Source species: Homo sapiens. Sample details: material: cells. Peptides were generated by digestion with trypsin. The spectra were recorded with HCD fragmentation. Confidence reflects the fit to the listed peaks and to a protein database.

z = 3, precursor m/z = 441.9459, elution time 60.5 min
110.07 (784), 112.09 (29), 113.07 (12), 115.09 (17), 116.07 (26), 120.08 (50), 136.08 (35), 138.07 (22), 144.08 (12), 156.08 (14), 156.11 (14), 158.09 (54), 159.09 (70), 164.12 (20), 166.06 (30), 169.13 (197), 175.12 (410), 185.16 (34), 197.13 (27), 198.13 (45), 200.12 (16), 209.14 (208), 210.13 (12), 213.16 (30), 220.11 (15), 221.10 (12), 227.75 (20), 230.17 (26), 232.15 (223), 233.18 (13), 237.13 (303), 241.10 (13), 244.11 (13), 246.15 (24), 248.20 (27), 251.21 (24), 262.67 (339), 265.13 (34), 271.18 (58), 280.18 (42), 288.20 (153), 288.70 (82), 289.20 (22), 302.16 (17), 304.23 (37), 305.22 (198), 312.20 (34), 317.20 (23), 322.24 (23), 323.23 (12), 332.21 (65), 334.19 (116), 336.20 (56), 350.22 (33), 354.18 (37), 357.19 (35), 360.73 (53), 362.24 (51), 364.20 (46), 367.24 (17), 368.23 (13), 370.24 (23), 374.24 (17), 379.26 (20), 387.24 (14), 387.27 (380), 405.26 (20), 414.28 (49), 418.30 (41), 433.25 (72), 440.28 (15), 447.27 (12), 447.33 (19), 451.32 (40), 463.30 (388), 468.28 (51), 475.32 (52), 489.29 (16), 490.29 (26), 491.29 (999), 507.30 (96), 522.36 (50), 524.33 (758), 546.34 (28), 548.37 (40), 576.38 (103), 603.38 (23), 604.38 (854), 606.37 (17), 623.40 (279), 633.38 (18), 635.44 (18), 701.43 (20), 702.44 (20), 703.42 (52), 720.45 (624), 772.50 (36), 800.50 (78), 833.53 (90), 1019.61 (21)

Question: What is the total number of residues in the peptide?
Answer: 8 residues.

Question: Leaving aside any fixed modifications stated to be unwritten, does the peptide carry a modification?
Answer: Yes, namely a TMTpro tag on the N-terminus.

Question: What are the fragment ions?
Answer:
y1: 175.12
y2: 288.20
y3: 387.27
y4: 524.33
y4^2: 262.67
y5: 623.40
y5^2: 312.20
y6: 720.45
y6^2: 360.73
y7: 833.53
b1: 491.29
b2: 604.38
b3: 701.43
b4: 800.50
y1-17: 158.09
y2-17: 271.18
y3-17: 370.24
y4-17: 507.30
y5-17: 606.37
y6-17: 703.42
a1: 463.30
a2: 576.38
a4: 772.50
int. PV-28: 169.13
int. VL-28: 185.16
int. PV: 197.13
int. VH-28: 209.14
int. VL: 213.16
int. VH: 237.13
int. PVH: 334.19
int. VHV: 336.20
int. HVL: 350.22
int. PVHV: 433.25
int. LPVH: 447.27
int. PVHVL: 546.34
imm H: 110.07
imm R-17: 112.09
imm W: 159.09
tag ion: 305.22

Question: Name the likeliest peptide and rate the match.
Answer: [+304.2071]-WLPVHVLR (confidence 99%)

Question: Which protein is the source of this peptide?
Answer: Regulator of G-protein signaling 12 (RGS12, O14924), residues 537 to 544.

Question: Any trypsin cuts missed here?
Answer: Missed cleavages: none.

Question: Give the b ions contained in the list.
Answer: b1, b2, b3 and b4.

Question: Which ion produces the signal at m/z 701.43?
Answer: m/z 701.43 is assigned as b3, that is, the first 3 residues (WLP), charge 1+.